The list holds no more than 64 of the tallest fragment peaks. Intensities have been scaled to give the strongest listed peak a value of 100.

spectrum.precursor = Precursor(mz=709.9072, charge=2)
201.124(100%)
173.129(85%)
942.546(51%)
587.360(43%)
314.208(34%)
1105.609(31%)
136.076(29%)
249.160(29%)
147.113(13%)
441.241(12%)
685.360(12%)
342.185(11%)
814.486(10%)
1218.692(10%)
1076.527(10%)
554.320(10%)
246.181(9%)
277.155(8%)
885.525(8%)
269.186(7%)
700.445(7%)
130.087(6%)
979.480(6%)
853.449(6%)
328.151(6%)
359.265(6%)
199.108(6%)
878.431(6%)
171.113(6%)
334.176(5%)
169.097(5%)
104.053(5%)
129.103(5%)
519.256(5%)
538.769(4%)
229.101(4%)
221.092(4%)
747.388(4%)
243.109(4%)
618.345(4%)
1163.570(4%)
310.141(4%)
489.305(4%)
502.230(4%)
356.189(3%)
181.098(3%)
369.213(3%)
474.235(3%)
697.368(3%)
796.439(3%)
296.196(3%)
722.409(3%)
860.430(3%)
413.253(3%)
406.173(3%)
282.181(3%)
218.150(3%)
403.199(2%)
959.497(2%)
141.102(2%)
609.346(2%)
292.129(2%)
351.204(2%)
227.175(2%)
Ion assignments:
ion	m/z
y(1)	147.113
y(2)	246.181
y(3)	359.265
y(5)	587.360
y(6)	700.445
y(7)	814.486
y(8)	885.525
y(9)	942.546
y(10)	1105.609
y(11)	1218.692
b(2)	201.124
b(3)	314.208
y(1)-H2O	129.103
y(1)-NH3	130.087
b(3)-H2O	296.196
a(2)	173.129
internal-YG	221.092
internal-IL	227.175
internal-PM	229.101
internal-GAN	243.109
internal-LY-CO	249.160
internal-LY	277.155
internal-YGA	292.129
internal-LYG	334.176
internal-LPM	342.185
internal-YGAN	406.173
imm. M	104.053
imm. Y	136.076
Candidate: SILYGANLPMLVK - 0.99
Error: -0.3 ppm; Explained intensity: 76%; Bonds covered: 10 of 12; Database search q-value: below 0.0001; Protein match: PTS system fructose subfamily IIA component (Pden_2849, A1B5Y9); Location: 86-98; Observed mass: 1417.800 Da
Apparently also in the isolation window: PTEILMPALSPTMEEGTLAK, 3+, precursor 710.37. Ions: b(2) 199.108, y(2) 218.150, b(3) 328.151, y(5) 489.305, b(5) 554.320, y(6) 618.345, b(6) 685.360, y(7) 747.388, b(8) 853.449, y(8) 878.431, y(9) 979.480, y(10) 1076.527, y(11) 1163.570

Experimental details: The specimen is from Paracoccus denitrificans PD1222. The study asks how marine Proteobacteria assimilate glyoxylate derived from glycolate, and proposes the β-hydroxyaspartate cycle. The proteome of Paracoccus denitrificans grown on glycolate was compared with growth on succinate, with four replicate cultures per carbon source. Sample details: strain: PD1222; material: cells; time: mid-exponential phase; extract: SDS lysate, tryptic peptides (SP3). For digestion, trypsin was used. Instrument | Q Exactive.